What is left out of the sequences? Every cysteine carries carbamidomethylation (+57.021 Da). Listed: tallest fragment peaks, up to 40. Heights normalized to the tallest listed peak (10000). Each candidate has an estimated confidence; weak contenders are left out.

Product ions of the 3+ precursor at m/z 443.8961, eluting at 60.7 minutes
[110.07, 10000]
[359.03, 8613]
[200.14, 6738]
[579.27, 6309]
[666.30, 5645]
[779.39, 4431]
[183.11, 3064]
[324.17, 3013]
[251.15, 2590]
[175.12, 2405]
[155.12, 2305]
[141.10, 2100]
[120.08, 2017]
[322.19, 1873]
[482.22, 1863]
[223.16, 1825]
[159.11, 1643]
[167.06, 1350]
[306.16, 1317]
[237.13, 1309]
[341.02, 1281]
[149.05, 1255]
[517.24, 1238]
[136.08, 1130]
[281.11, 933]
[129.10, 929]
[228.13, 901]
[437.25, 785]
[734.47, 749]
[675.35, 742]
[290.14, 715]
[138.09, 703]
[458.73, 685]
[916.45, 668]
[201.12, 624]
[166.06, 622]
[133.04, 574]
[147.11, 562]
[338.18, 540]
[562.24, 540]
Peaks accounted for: 175.12 is y1 +R; 322.19 is y2 +F; 482.22 is y3 +C; 579.27 is y4 +P; 290.14 is y4++; 666.30 is y5 +S; 779.39 is y6 +L; 916.45 is y7 +H; 458.73 is y7++; 228.13 is b2 +NL; 562.24 is y4-NH3; 200.14 is a2; 183.11 is LS-H2O internal; 201.12 is LS internal; 223.16 is HL-CO internal; 237.13 is VH internal; 251.15 is HL internal; 306.16 is SVH-H2O internal; 324.17 is SVH internal; 338.18 is HLS internal; 437.25 is LSVH internal; 110.07 is immonium H; 120.08 is immonium F; 133.04 is immonium C(cam)
Proposed peptides:
- NLSVHLSPCFR (0.99)
Elemental formula: C58H92N18O16S | Monoisotopic mass: 1328.6659 Da | Mass error: +0.4 ppm | Intensity explained: 70% | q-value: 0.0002 | Observed mass: 1328.666 Da | Order not shown by the fragments: N1-L2, S3-V4

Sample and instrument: Protease used: trypsin. The measurements were made on Q Exactive.